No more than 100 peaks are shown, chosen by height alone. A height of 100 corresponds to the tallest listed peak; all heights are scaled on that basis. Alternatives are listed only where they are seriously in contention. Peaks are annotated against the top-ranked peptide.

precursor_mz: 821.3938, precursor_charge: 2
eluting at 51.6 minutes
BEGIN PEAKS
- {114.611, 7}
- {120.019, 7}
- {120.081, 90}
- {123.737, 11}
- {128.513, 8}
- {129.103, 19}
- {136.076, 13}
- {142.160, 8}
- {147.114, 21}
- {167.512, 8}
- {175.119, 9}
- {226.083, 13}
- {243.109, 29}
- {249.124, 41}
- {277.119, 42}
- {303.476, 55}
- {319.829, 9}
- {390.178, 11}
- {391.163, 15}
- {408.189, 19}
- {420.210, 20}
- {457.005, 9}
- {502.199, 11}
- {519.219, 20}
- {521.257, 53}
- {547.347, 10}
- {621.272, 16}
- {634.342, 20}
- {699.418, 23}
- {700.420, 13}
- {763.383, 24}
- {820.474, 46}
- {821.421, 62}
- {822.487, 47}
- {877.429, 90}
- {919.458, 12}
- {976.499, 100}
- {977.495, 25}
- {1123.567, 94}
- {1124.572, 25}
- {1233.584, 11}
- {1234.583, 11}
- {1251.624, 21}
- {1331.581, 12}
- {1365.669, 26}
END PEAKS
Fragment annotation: 120.081 (F immonium); 129.103 (y(1)-H2O); 147.114 (y(1)); 243.109 (int NQ); 249.124 (a(2)); 277.119 (b(2)); 390.178 (int NQF); 391.163 (b(3)); 420.210 (y(4)); 502.199 (b(4)-NH3); 519.219 (b(4)); 521.257 (y(5)); 634.342 (y(6)); 763.383 (y(7)); 877.429 (y(8)); 976.499 (y(9)); 977.495 (y(9) M+1); 1123.567 (y(10)); 1124.572 (y(10) M+1); 1251.624 (y(11)); 1365.669 (y(12))
Best match: FENQFVNEITSGQ(deam)K [0.95]
Chemical formula: C72H108N18O26 | Calculated mass: 1640.7682 Da | Error: +2.9 ppm | Share of listed intensity explained: 64% | Order taken from the database: F1-E2, S11-Q13

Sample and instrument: In terms of species, the sample is from Drosophila melanogaster. Experimental condition: material: cultured cells; medium: Schneider's Drosophila medium; time: 48 h. The protein sample was treated with trypsin for digestion. Setup: Q Exactive HF, HCD.